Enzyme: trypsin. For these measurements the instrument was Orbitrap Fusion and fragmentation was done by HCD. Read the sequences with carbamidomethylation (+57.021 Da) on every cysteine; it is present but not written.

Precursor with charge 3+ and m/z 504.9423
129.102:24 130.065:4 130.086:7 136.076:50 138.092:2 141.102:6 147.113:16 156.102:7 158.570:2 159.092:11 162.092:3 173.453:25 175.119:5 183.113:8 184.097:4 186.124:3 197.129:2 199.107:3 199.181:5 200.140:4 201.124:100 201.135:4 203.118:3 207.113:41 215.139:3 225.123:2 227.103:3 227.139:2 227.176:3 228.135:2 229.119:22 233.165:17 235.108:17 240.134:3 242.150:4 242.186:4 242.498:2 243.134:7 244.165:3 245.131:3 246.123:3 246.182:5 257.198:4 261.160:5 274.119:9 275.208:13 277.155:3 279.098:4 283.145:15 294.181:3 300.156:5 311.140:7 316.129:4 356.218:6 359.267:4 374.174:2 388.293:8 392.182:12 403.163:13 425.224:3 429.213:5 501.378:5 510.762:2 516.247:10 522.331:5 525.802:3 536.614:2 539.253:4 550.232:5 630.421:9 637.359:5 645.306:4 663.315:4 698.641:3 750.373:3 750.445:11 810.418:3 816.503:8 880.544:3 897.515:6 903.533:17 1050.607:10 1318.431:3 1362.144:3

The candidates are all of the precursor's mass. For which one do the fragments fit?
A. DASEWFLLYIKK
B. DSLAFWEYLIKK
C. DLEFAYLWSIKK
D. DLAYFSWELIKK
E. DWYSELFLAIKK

Choice D, DLAYFSWELIKK.

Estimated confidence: high
Labelled peaks: 201.124 a2, 136.076 immonium Y, 207.113 internal AY-CO, 129.102 y1-H2O, 229.119 b2, 903.533 y7, 235.108 internal AY, 147.113 y1, 283.145 internal YF-CO, 403.163 internal SWE, 275.208 y2, 159.092 immonium W, 516.247 internal SWEL, 1050.607 y8, 630.421 y5, 274.119 internal SW, 388.293 y3, 816.503 y6, 130.086 y1-NH3, 243.134 internal EL, 311.140 internal YF, 356.218 internal ELI, 429.213 internal WEL, 199.181 internal LI-CO, 300.156 b3, 501.378 y4, 550.232 internal FSWE, 242.186 internal IK, 316.129 internal WE, 257.198 y2-H2O, 215.139 internal EL-CO, 525.802 y8++, 227.176 internal LI, 246.123 internal SW-CO, 225.123 internal EL-H2O